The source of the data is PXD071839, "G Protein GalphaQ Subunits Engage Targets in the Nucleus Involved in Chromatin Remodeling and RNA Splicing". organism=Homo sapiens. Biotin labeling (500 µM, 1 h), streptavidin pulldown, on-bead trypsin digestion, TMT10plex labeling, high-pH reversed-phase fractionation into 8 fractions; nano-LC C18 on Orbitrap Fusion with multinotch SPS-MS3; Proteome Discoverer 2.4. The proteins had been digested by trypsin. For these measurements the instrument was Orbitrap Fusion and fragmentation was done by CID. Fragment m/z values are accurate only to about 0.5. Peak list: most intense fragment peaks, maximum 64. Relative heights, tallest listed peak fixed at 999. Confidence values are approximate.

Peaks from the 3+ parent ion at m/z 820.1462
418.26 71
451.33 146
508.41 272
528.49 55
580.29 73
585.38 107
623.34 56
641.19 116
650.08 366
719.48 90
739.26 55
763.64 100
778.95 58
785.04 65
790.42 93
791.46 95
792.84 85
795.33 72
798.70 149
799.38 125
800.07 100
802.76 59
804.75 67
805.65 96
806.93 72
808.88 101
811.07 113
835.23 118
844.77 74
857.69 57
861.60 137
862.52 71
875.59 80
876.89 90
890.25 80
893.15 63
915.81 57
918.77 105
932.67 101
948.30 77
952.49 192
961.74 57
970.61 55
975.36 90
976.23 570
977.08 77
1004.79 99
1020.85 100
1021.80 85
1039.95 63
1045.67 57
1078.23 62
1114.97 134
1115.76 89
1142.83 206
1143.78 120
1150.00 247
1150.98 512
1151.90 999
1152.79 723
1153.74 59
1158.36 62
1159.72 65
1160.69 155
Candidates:
- [+304.2071]-LTSLAAALDENK[+304.2071]DGK[+304.2071] [secure]
Modifications: a TMTpro tag on the N-terminus, a TMTpro tag on K12 and a TMTpro tag on K15 | Precursor mass error: -3.8 ppm | Intensity explained: 32% | Backbone bonds with an ion: 13 of 14 | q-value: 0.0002 | Source protein: Mitochondrial proton/calcium exchanger protein (LETM1, O95202) | Location: 668-682 | Taxon: Homo sapiens | Order not shown by the fragments: S3-L4
Peak identities: 418.26 b1, 451.33 y1, 508.41 y2, 528.49 y4++, 585.38 y5++, 623.34 y3, 650.08 y6++, 719.48 b4, 790.42 b5 or y9-H2O++, 799.38 y9++, 835.23 y10++, 861.60 b6, 862.52 b6 13C, 918.77 b12++, 932.67 b7, 970.61 y13++, 976.23 b13++, 1004.79 b14++, 1045.67 b8, 1160.69 b9